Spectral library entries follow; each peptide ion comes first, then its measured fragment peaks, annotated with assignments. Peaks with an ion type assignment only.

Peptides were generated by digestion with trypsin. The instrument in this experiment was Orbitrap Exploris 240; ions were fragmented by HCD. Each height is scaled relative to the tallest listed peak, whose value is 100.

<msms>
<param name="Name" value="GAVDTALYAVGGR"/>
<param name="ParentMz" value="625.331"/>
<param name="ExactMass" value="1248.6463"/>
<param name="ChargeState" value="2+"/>
<mzs>136.076 175.119 622.328 1022.523 735.414 806.451 907.503 200.139 228.133 459.265 289.160</mzs>
<intensities>100 89 65 50 45 36 32 30 29 28 22</intensities>
<ann>"Imm-Y" "y1" "y6" "y10" "y7" "y8" "y9" "a3" "b3" "y5" "y3"</ann>
</msms>
Est. probability: 99%